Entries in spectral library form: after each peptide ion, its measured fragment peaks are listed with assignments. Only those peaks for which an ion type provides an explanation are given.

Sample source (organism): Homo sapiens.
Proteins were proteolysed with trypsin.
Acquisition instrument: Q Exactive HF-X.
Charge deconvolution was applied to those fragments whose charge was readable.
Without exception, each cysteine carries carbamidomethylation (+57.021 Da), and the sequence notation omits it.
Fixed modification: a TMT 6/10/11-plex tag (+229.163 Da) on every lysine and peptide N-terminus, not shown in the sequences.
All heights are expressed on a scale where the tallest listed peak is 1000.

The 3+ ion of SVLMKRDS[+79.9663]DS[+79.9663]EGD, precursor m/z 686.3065
134.045 Th, 61 [y1]
191.066 Th, 53 [y2]
230.170 Th, 184 [intact tag]
317.202 Th, 56 [b1]
416.271 Th, 97 [b2]
529.355 Th, 92 [b3]
1017.653 Th, 156 [b5]
1156.727 Th, 55 [b6-NH3]
1173.752 Th, 79 [b6]
1271.755 Th, 97 [b7-NH3]
1288.781 Th, 491 [b7]
1357.802 Th, 336 [b8-H3PO4]
1472.830 Th, 1000 [b9-H3PO4]
1570.807 Th, 206 [b9]
1639.827 Th, 146 [b10-H3PO4]
1768.871 Th, 59 [b11-H3PO4]
Confidence: firm, 99%

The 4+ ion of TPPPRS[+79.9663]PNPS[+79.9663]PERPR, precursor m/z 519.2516
112.087 Th, 349 [imm. R-NH3]
175.119 Th, 415 [y1]
214.640 Th, 290 [y3(2+)]
230.170 Th, 740 [intact tag]
254.161 Th, 98 [y2-H2O]
255.145 Th, 120 [y2-NH3]
272.172 Th, 318 [y2]
303.224 Th, 176 [a1]
331.218 Th, 1000 [b1]
428.273 Th, 135 [b2]
654.369 Th, 704 [y5]
723.390 Th, 119 [y6-H3PO4]
778.478 Th, 291 [b5]
820.443 Th, 536 [y7-H3PO4]
847.500 Th, 834 [b6-H3PO4]
945.476 Th, 214 [b6]
1031.539 Th, 744 [y9-H3PO4]
1058.595 Th, 200 [b8-H3PO4]
1156.573 Th, 188 [b8]
Confidence: firm, 99%